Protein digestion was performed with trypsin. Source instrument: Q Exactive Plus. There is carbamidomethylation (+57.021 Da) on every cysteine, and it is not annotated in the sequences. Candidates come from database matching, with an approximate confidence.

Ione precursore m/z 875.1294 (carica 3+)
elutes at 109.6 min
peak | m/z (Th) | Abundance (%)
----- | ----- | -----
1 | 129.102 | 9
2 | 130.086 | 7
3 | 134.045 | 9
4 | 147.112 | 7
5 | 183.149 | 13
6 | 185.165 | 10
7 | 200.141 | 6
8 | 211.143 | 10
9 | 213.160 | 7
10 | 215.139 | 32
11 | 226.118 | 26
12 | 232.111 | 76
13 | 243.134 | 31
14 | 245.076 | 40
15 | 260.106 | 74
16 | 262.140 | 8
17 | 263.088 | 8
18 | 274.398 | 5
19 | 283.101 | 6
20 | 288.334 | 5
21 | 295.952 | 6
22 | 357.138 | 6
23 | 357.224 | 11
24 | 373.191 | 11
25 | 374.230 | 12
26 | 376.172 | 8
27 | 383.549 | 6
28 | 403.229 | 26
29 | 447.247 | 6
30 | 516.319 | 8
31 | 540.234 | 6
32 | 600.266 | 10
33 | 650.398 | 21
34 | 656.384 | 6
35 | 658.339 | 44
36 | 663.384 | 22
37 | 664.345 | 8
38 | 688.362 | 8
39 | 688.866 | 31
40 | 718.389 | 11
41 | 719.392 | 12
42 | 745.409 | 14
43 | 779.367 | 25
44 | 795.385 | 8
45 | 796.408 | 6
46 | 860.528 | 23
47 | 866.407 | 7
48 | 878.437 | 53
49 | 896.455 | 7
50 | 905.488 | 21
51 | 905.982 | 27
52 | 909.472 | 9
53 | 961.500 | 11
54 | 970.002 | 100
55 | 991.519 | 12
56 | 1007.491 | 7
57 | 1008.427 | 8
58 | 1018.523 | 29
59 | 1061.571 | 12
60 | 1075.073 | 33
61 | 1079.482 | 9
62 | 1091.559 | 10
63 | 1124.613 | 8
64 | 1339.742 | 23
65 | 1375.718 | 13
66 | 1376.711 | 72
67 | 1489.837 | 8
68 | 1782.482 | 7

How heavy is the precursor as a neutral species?
2622.366 Da, from (m/z − 1.00728) × 3.

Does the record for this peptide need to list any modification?
No reportable modification.

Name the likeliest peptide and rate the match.
1. TVRPPVPLPASSHPASTNEPIVLED | 0.99

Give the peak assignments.
134.045 y1; 263.088 y2; 376.172 y3; 357.224 b3; 650.398 b6; 374.230 b7(2+); 860.528 b8; 1339.742 b13; 905.488 b18(2+); 970.002 b19(2+); 1018.523 b20(2+); 1075.073 b21(2+); 1124.613 b22(2+); 245.076 y2-H2O; 796.408 y7-H2O; 1489.837 b15-H2O; 745.409 b15-H2O(2+); 961.500 b19-NH3(2+); 600.266 internal-PASTNE; 905.982 b18(2+) 13C

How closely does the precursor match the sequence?
theoretical_mz=875.1291; error=+0.4 ppm.

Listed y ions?
y1, y2 and y3.